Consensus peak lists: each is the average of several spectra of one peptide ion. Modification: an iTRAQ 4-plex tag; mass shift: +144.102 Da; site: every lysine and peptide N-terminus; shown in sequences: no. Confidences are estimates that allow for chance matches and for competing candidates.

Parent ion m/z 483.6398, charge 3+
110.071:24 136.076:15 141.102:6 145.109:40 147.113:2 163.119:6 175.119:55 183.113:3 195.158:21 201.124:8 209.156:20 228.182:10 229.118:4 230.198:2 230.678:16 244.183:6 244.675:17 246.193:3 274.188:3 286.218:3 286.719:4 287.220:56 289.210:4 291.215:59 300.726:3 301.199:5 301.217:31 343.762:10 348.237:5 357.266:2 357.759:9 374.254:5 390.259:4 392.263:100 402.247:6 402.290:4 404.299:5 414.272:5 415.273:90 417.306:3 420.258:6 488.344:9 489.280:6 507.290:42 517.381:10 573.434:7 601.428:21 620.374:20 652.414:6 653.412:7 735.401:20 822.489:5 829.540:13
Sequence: KALIDIDTK
Assignment confidence: 99%
Monoisotopic mass: 1447.8975 Da; Cleavages seen: 8 of 8
Fragment assignments: cleaved tag at 145.109; internal-ID-CO at 201.124; b1^2 at 209.156; internal-ID at 229.118; b2^2 at 244.675; y1-NH3 at 274.188; y1 at 291.215; b3^2 at 301.217; b4^2 at 357.759; y2-H2O at 374.254; y2 at 392.263; b5^2 at 415.273; b1 at 417.306; b2 at 488.344; y3-H2O at 489.280; y3 at 507.290; a3 at 573.434; b3 at 601.428; y4 at 620.374; y5 at 735.401; b5 at 829.540

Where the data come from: Sample organism: Plasmodium falciparum. The method of fragmentation was HCD.